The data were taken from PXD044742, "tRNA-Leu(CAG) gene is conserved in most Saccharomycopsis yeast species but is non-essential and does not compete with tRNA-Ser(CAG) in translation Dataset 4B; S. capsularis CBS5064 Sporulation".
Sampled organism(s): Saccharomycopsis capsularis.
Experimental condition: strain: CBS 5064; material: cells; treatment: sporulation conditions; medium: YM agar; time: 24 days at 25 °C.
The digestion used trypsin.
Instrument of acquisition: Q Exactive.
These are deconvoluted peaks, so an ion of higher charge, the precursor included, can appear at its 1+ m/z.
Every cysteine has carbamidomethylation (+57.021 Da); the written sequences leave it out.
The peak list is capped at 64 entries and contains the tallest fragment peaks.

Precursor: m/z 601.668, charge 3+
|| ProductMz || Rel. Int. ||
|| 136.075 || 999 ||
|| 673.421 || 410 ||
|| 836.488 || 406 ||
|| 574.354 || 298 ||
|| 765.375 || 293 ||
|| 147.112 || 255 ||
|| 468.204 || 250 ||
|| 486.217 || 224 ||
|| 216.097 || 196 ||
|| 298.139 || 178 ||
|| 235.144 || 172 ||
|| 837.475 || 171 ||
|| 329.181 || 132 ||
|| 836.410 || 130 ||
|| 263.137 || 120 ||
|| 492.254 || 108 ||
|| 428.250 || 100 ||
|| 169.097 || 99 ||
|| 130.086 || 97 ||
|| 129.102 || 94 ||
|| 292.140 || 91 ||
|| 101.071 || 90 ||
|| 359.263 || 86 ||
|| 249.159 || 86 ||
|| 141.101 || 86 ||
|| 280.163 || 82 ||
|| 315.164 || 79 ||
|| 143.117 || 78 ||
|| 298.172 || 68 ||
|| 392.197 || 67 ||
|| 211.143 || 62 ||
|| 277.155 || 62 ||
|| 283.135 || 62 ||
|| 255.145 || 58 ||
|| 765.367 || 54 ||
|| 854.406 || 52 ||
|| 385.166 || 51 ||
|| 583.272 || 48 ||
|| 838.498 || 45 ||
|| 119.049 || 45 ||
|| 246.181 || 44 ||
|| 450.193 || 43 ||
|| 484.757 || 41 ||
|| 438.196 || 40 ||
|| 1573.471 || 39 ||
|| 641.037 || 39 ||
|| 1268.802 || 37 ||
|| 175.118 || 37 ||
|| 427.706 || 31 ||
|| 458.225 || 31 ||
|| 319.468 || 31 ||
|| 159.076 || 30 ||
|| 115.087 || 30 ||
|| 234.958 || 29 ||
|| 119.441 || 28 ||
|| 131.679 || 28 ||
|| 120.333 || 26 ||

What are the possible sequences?
PAESTPLSALYVSQLVK
ID confidence: 0.99

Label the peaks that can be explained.
immonium Q at 101.071 | y1-H2O at 129.102 | y1-NH3 at 130.086 | immonium Y at 136.075 | a2 at 141.101 | y1 at 147.112 | internal-SA at 159.076 | b2 at 169.097 | internal-PL at 211.143 | internal-SQ at 216.097 | internal-YV-CO at 235.144 | y2 at 246.181 | internal-LY-CO at 249.159 | internal-YV at 263.137 | internal-LY at 277.155 | b3 at 298.139 | internal-VSQ at 315.164 | internal-SQL at 329.181 | y3 at 359.263 | b4 at 385.166 | internal-VSQL at 428.250 | a5 at 458.225 | b5-H2O at 468.204 | b5 at 486.217 | y5 at 574.354 | b6 at 583.272 | y6 at 673.421 | b8-H2O at 765.375 | b9-H2O at 836.410 | y7 at 836.488

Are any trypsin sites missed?
Count: 0.

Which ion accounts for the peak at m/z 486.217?
Identity of m/z 486.217: b5 - the first 5 residues (PAEST), charge 1+.